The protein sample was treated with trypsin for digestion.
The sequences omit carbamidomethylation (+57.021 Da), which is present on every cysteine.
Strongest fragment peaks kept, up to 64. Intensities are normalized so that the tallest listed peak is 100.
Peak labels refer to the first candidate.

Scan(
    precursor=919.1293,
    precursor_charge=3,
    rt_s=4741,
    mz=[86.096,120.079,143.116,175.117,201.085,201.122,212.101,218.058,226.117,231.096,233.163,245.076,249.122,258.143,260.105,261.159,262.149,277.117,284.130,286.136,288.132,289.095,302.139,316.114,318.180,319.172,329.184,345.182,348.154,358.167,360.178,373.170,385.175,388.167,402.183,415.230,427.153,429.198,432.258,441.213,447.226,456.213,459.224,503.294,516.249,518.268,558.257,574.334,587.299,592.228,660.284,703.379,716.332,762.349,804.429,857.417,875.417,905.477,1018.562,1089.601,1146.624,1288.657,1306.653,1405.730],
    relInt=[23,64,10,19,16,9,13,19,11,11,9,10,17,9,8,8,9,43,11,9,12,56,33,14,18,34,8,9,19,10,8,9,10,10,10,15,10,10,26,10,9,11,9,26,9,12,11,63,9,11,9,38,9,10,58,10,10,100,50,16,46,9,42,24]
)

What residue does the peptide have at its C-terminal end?
R, that is, arginine.

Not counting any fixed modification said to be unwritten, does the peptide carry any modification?
No modification to report.

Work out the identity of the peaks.
  86.10 imm(L/I)
  120.08 imm(F)
  143.12 a2
  175.12 y1
  201.09 internal-EA
  218.06 internal-CG
  231.10 internal-TE
  233.16 internal-LF-CO
  245.08 internal-ED
  249.12 internal-FE-CO
  258.14 internal-SAV
  260.11 internal-VC
  261.16 internal-LF
  262.15 y2
  277.12 internal-FE
  289.10 internal-CGA
  302.14 y3-NH3
  316.11 internal-AED
  318.18 b3
  319.17 y3
  329.18 internal-ASAV
  348.15 internal-FEA
  358.17 internal-EDL
  373.17 internal-TEAA
  388.17 internal-VCGA
  402.18 internal-CGAL
  415.23 y4-NH3
  429.20 internal-AEDL
  432.26 y4
  447.23 b4
  503.29 y5
  518.27 b5
  574.33 y6
  703.38 y7
  762.35 b7
  804.43 y8
  857.42 b8-H2O
  875.42 b8
  905.48 y9
  1018.56 y10
  1089.60 y11
  1146.62 y12
  1288.66 y13-H2O
  1306.65 y13
  1405.73 y14

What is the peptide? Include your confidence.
{"GLFEAEDLFASAVVCGALTTEAALGSR": "99%"}

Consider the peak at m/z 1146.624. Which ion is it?
mz=1146.624; ion=y12; description=the last 12 residues (GALTTEAALGSR), charge 1+

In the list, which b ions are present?
b3, b4, b5, b7 and b8.

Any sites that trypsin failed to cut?
No site was missed.